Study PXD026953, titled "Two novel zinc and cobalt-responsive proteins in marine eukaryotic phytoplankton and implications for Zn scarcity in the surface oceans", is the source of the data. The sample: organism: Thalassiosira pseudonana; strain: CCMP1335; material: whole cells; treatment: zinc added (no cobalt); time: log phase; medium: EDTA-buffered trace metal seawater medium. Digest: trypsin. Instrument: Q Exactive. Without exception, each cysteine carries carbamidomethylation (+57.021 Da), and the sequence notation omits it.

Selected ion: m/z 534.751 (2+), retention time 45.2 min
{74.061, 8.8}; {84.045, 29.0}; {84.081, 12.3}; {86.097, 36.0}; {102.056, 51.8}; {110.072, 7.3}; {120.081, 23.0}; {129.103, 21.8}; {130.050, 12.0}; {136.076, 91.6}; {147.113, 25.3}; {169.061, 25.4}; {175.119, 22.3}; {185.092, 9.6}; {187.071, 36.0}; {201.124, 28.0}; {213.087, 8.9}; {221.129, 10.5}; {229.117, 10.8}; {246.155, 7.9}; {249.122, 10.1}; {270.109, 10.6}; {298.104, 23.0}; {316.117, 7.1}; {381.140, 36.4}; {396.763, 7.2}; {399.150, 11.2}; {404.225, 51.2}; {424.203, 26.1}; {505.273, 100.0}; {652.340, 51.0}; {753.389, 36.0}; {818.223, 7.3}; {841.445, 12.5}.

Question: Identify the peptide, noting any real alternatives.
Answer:
- EGETFTGTAR	99%

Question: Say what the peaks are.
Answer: immonium T at 74.061 | immonium E-H2O at 84.045 | a1 at 102.056 | immonium F at 120.081 | b2-H2O at 169.061 | y1 at 175.119 | b2 at 187.071 | int. TF-CO at 221.129 | y2 at 246.155 | int. TF at 249.122 | b3-H2O at 298.104 | b3 at 316.117 | b4-H2O at 399.150 | y4 at 404.225 | y5 at 505.273 | y6 at 652.340 | y7 at 753.389

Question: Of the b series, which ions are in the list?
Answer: b2 and b3.